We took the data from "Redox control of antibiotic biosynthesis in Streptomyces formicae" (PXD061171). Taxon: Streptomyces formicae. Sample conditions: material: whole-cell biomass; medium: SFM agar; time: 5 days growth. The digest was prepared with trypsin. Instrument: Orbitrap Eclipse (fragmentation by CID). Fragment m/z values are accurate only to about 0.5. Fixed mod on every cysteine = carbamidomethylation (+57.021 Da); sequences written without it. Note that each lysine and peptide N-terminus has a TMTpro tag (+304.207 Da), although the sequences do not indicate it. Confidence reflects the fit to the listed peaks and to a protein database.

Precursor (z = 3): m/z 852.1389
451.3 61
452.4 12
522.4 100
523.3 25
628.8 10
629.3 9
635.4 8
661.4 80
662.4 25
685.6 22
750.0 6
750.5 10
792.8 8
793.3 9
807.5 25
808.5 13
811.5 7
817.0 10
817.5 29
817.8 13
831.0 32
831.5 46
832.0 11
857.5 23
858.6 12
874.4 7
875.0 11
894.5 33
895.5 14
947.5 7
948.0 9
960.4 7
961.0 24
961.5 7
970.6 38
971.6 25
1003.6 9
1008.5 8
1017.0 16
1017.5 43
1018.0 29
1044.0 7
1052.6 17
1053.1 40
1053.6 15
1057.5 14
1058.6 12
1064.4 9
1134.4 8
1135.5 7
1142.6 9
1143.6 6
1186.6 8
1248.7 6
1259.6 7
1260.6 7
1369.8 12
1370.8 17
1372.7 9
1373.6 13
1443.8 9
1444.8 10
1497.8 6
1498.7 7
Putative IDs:
1. EAGVPVIGDGGLQYSGDIAK (confidence 99%)
Molecular formula: C101[13C]14H186N24[15N]4O36
Explained intensity: 64%
Bond coverage: 13 of 19
Protein: Inosine-5'-monophosphate dehydrogenase (guaB, A0A291QED6)
Protein's organism: Streptomyces formicae
Precursor neutral mass: 2553.395 Da
Stretches of unproven order: E1-V4, P5-V6, G8-D9
Peak annotations: y1+ = 451.3 | y1+ isotope = 452.4 | y2+ = 522.4 | y2+ isotope = 523.3 | b11++ = 628.8 | y3+ = 635.4 | b4+ = 661.4 | b4+ isotope = 662.4 | b12++ = 685.6 | y4+ = 750.5 | y13++ = 793.3 | y5+ = 807.5 | y5+ isotope = 808.5 | b14++ = 831.0 | b6+ = 857.5 | b6+ isotope = 858.6 | b15++ = 875.0 | y6+ = 894.5 | y6+ isotope = 895.5 | y16++ = 948.0 | b17++ = 961.0 | b7+ = 970.6 | b7+ isotope = 971.6 | b18++ = 1017.5 | y7+ = 1057.5 | y7+ isotope = 1058.6 | b9+ = 1142.6 | b9+ isotope = 1143.6 | b12+ = 1369.8 | b13+ = 1497.8 | b13+ isotope = 1498.7